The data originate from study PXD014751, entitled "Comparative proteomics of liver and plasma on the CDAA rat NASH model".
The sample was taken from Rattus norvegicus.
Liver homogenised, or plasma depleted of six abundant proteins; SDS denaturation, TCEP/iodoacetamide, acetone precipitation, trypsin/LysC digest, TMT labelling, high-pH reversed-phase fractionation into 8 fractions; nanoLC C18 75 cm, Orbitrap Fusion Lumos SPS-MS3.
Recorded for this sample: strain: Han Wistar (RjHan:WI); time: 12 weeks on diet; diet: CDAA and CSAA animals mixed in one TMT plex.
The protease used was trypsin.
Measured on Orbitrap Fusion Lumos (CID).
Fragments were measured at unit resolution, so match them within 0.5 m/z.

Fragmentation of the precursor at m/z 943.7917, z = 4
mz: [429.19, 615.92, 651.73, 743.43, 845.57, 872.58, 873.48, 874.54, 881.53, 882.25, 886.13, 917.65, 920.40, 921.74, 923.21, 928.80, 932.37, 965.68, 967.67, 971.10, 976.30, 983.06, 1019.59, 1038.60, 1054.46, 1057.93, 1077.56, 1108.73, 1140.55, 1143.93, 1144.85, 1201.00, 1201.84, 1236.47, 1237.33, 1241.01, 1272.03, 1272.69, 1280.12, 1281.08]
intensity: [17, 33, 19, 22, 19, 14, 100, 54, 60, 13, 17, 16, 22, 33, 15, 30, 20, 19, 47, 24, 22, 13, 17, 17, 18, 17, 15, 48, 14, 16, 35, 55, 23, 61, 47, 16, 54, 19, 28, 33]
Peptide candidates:
1. (tmt)-FFNHLSAVSESIQALGWVALAAK(tmt)PGPFVK(tmt) [90%]
Backbone bonds with an ion: 8 of 28 | Neutral mass: 3771.138 Da
Peaks accounted for: 615.92 [y7(2+)] | 651.73 [y8(2+)] | 743.43 [y10(2+)] | 845.57 [b13(2+)] | 873.48 [y6] | 874.54 [y6 13C] | 921.74 [y13(2+)] | 1108.73 [b18(2+)] | 1143.93 [b19(2+)] | 1201.00 [b20(2+)] | 1236.47 [b21(2+)] | 1272.03 [b22(2+)]